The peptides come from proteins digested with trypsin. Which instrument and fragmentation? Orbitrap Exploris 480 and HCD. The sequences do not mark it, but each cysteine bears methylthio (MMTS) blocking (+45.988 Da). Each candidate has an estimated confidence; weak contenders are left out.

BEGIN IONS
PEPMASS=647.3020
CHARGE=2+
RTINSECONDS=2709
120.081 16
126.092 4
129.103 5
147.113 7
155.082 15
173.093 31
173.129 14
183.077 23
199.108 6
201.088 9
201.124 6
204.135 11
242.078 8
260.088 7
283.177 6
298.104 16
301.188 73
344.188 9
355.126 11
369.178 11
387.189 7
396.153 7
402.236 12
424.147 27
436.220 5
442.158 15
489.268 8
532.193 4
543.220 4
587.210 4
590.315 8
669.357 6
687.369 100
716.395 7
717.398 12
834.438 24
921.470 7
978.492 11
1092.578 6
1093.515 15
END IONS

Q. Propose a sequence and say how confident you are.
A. EADGSFPTSTPGK - very strong, 99%

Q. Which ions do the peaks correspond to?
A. y1 at 147.113 | y2 at 204.135 | y3 at 301.188 | y4 at 402.236 | y5 at 489.268 | y6 at 590.315 | y7 at 687.369 | y7(2+) at 344.188 | y8 at 834.438 | y9 at 921.470 | y10 at 978.492 | y11 at 1093.515 | b2 at 201.088 | y1-H2O at 129.103 | y3-H2O at 283.177 | y7-H2O at 669.357 | b2-H2O at 183.077 | b3-H2O at 298.104 | b4-H2O at 355.126 | b5-H2O at 442.158 | a2 at 173.093 | internal PG at 155.082 | internal PT at 199.108 | internal DGS-H2O at 242.078 | internal DGS at 260.088 | internal PTST at 387.189 | imm. F at 120.081

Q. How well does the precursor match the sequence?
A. That is an error of +0.8 ppm, since the calculated m/z is 647.3015.

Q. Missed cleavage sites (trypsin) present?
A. No missed sites.

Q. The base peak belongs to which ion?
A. The peak at m/z 687.369 is assigned to y7, which represents the last 7 residues (PTSTPGK), charge 1+.